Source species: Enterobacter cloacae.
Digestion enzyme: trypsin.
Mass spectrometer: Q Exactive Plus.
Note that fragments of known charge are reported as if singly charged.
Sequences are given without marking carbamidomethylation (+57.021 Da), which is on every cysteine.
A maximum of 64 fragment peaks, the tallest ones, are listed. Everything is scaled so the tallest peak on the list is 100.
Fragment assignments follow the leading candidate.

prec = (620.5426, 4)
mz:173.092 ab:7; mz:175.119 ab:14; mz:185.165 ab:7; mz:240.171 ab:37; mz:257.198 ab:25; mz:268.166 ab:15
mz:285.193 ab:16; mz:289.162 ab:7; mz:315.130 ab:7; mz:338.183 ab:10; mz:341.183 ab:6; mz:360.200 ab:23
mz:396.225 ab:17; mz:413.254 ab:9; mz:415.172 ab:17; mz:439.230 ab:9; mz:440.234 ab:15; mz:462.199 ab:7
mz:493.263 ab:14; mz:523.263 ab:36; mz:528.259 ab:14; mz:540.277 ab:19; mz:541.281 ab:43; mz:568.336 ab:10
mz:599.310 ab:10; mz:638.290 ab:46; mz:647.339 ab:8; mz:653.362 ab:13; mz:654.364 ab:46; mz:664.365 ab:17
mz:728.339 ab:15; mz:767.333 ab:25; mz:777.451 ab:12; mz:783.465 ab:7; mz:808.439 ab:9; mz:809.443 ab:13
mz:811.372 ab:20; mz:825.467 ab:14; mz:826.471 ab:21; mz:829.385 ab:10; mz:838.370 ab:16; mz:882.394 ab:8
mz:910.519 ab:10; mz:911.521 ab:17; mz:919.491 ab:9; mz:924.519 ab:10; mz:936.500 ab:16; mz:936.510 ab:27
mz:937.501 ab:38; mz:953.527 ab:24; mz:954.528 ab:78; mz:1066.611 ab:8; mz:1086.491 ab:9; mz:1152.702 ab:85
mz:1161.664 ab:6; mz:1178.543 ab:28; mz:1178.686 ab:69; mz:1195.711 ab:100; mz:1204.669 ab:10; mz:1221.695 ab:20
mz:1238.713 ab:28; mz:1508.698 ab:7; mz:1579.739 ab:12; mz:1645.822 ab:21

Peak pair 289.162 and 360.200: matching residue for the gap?
Gap: 71.038 | Match: alanine (A) | Residue mass: 71.037

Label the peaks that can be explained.
175.119 y1 +R | 289.162 y2 +N | 360.200 y3 +A | 523.263 y4 +Y | 638.290 y5 +D | 767.333 y6 +E | 838.370 y7 +A | 1178.543 y11 | 1508.698 y14 +DSK | 1579.739 y15 +A | 415.172 b3 +NYH | 528.259 b4 +L | 728.339 b6 +AE | 829.385 b7 +T | 1086.491 b10 +AAD | 811.372 b7-H2O | 341.183 int(PSGV)

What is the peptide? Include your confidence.
1. NYHLAETAADSKPSGVAEDYANR (confidence 99%)

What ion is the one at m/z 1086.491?
m/z 1086.491 is identified as b10, representing the first 10 residues (NYHLAETAAD), charge 1+.

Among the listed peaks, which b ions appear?
b3, b4, b6, b7 and b10.

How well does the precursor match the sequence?
The calculated m/z is 620.5426, so the error is +0.1 ppm.